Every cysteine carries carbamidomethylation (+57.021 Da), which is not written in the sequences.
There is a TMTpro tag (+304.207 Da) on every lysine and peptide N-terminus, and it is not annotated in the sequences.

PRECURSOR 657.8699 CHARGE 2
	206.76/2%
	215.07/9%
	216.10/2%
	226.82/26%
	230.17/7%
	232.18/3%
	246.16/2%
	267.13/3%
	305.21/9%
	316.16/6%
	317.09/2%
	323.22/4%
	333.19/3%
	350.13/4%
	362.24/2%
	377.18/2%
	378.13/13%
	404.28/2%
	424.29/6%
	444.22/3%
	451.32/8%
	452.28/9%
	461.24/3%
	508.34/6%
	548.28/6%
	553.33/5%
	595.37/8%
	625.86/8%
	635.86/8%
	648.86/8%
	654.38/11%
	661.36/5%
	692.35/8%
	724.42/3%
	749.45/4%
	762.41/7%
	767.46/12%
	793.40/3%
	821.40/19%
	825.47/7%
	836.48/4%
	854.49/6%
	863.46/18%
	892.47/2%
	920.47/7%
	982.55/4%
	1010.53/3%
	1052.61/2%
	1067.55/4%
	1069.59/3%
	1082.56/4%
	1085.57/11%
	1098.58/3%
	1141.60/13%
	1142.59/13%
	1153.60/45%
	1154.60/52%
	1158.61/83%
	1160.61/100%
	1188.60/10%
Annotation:
863.46 → y8+
767.46 → b4+
654.38 → b3+
305.21 → intact tag
452.28 → b1+
648.86 → precursor-H2O++
762.41 → y7+
424.29 → a1+
854.49 → b5+
548.28 → y5+
316.16 → y3-NH3+
661.36 → y6+
553.33 → b2+
836.48 → b5-H2O+
982.55 → b6+
749.45 → b4-H2O+
333.19 → y3+
461.24 → y4+
444.22 → y4-NH3+
1069.59 → b7+
246.16 → y2+
What it could be: {"FTTLSQSAR": "99%"}
Mods: only the fixed ones; Formula: C51[13C]7H96N14[15N]2O18; Calculated mass: 1313.7264 Da; Mass error: -0.9 ppm; Explained intensity: 21%; Taxon: Bdellovibrio bacteriovorus; Order not fixed by the main ion series: A8-R9

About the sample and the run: Organism(s): Bdellovibrio bacteriovorus HD100. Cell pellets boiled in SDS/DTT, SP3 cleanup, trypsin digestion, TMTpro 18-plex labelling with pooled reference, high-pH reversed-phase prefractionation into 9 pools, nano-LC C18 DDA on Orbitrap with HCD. Experimental condition: strain: HD100 and K-12 MG1655; material: cell pellet; genotype: wild type; medium: Ca/HEPES buffer. Protease for the digest: trypsin. The mass spectrometer was Orbitrap Fusion Lumos.